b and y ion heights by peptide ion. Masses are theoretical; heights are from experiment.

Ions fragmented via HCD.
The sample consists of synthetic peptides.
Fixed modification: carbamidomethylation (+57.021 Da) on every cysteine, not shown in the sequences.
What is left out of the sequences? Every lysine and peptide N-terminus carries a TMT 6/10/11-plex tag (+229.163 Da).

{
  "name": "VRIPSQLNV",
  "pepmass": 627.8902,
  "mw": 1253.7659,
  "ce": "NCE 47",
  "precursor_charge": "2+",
  "ions": [[118.086, 13, "y1"], [232.129, 26, "y2"], [329.239, 47, "b1"], [348.242, 13, "b4^2+"], [391.758, 49, "b5^2+"], [455.787, 100, "b6^2+"], [485.340, 66, "b2"], [512.329, 19, "b7^2+"], [569.351, 11, "b8^2+"], [598.424, 11, "b3"], [657.357, 4, "y6"], [782.509, 34, "b5"], [910.567, 38, "b6"], [926.542, 2, "y8"], [1023.651, 2, "b7"]]
}

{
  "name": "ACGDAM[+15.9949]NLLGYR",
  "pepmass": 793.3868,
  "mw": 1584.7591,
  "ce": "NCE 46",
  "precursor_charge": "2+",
  "ions": [[175.119, 60, "y1"], [301.207, 40, "b1"], [338.182, 9, "y2"], [395.204, 15, "y3"], [461.238, 21, "b2"], [508.288, 10, "y4"], [518.259, 14, "b3"], [621.372, 9, "y5"], [633.286, 100, "b4"], [704.323, 48, "b5"], [735.415, 12, "y6"], [851.359, 3, "b6"], [965.402, 3, "b7"]]
}

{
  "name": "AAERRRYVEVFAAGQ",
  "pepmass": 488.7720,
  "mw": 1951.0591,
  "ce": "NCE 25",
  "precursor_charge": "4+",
  "ions": [[147.076, 26, "y1"], [204.098, 23, "y2"], [275.135, 2, "y3"], [454.260, 3, "b9^3+"], [487.283, 3, "b10^3+"], [501.287, 3, "b3"], [536.305, 14, "b11^3+"], [559.984, 68, "b12^3+"], [583.663, 99, "b13^3+"], [602.671, 100, "b14^3+"], [839.473, 2, "b12^2+"]]
}

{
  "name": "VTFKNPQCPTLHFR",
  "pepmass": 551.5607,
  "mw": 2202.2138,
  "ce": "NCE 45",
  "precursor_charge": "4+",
  "ions": [[175.119, 28, "y1"], [230.127, 5, "y3^2+"], [322.187, 13, "y2"], [329.239, 19, "b1"], [385.719, 2, "y6^2+"], [430.286, 31, "b2"], [459.246, 19, "y3"], [467.810, 92, "b4^2+"], [524.831, 100, "b5^2+"], [572.330, 16, "y4"], [573.358, 8, "b6^2+"], [577.355, 10, "b3"], [637.387, 7, "b7^2+"], [673.378, 14, "y5"], [770.431, 42, "y6"], [930.461, 13, "y7"], [1048.656, 1, "b5"], [1058.520, 1, "y8"]]
}

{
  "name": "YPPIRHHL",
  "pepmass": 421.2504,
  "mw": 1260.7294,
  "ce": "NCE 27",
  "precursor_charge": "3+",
  "ions": [[132.102, 14, "y1"], [269.161, 20, "y2"], [393.234, 30, "b1"], [428.766, 40, "b5^2+"], [435.259, 14, "y7^2+"], [497.295, 100, "b6^2+"], [562.321, 5, "y4"], [565.825, 63, "b7^2+"], [675.405, 3, "y5"], [772.458, 3, "y6"], [856.524, 4, "b5"]]
}

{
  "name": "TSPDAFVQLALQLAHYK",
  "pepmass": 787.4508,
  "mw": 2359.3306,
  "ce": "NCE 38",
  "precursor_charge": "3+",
  "ions": [[331.218, 5, "b1"], [338.703, 29, "y3^2+"], [374.221, 6, "y4^2+"], [376.276, 50, "y1"], [418.250, 11, "b2"], [430.763, 9, "y5^2+"], [539.339, 70, "y2"], [586.853, 6, "y8^2+"], [630.330, 40, "b4"], [676.398, 55, "y3"], [701.367, 58, "b5"], [707.424, 4, "y10^2+"], [747.435, 50, "y4"], [848.435, 100, "b6"], [860.519, 24, "y5"], [947.504, 39, "b7"], [988.578, 12, "y6"], [1075.562, 41, "b8"], [1101.662, 13, "y7"], [1172.699, 13, "y8"], [1188.646, 8, "b9"], [1259.683, 16, "b10"]]
}

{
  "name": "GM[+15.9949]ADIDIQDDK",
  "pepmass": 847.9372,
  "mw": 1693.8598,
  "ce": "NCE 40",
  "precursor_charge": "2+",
  "ions": [[287.192, 27, "b1"], [376.276, 100, "y1"], [434.227, 3, "b2"], [491.303, 48, "y2"], [606.330, 14, "y3"], [620.291, 6, "b4"], [733.375, 1, "b5"], [734.388, 13, "y4"], [847.472, 17, "y5"], [962.499, 7, "y6"], [1075.583, 6, "y7"], [1190.610, 2, "y8"], [1261.647, 2, "y9"]]
}

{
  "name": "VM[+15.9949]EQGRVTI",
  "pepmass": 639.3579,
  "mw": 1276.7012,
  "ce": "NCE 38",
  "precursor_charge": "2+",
  "ions": [[132.102, 14, "y1"], [233.150, 67, "y2"], [329.239, 100, "b1"], [332.218, 4, "y3"], [473.753, 37, "b6^2+"], [476.274, 16, "b2"], [488.319, 6, "y4"], [545.341, 16, "y5"], [573.811, 20, "b8^2+"], [605.317, 22, "b3"], [673.399, 49, "y6"], [733.375, 14, "b4"], [790.397, 6, "b5"], [802.442, 18, "y7"], [946.498, 4, "b6"], [949.477, 10, "y8"]]
}

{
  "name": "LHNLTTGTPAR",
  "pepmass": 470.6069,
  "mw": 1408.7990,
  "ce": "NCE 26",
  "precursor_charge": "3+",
  "ions": [[175.119, 5, "y1"], [240.660, 9, "b2^2+"], [246.156, 1, "y2"], [297.682, 100, "b3^2+"], [343.209, 9, "y3"], [343.254, 3, "b1"], [354.224, 43, "b4^2+"], [404.748, 18, "b5^2+"], [444.257, 6, "y4"], [455.271, 3, "b6^2+"], [465.754, 3, "y9^2+"], [480.313, 23, "b2"], [501.278, 30, "y5"], [534.306, 2, "b8^2+"], [594.356, 16, "b3"], [602.326, 55, "y6"], [703.373, 58, "y7"], [707.440, 5, "b4"], [808.488, 3, "b5"], [816.457, 7, "y8"]]
}